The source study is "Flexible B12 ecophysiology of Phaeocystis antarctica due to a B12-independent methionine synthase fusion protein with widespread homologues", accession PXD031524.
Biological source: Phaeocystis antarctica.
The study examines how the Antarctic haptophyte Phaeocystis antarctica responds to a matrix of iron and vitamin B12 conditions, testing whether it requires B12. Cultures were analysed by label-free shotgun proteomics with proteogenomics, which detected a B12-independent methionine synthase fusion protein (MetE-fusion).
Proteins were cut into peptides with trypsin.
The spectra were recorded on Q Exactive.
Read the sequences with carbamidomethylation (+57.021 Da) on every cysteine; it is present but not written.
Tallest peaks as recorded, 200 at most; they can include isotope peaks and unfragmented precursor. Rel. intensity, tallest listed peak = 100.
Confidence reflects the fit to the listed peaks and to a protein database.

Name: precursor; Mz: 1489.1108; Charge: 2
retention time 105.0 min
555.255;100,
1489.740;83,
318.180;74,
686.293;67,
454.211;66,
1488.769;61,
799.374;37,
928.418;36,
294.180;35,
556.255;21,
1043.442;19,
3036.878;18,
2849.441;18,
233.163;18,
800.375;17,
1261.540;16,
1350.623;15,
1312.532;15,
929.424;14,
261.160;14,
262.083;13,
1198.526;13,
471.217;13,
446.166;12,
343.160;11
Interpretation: IFGLGDQGGYGDNFCDAM(+15.99)DELMTCFK
Confidence: fairly high, 90%
Mods: oxidation on M18
Molecular formula: C127H185N31O44S4
Calculated mass: 2976.2075 Da
Precursor mass error: -0.1 ppm
Bond coverage: 10 of 25
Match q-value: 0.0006
Source protein: Flavodoxin-like domain-containing protein (PANT1444_LOCUS19329, A0A6T7TZC0)
Organism: Phaeocystis antarctica
Precursor neutral mass: 2976.207 Da
Residues the ladder does not order: I1-F2, L4-D16, A17-M18, F25-K26
Labelled peaks: 294.18 -> y2, 454.21 -> y3, 555.26 -> y4, 686.29 -> y5, 799.37 -> y6, 928.42 -> y7, 1043.44 -> y8, 1261.54 -> y10, 261.16 -> b2, 318.18 -> b3, 233.16 -> a2, 262.08 -> int(TC), 343.16 -> int(GLGD), 556.26 -> y4 iso1, 800.38 -> y6 iso1, 929.42 -> y7 iso1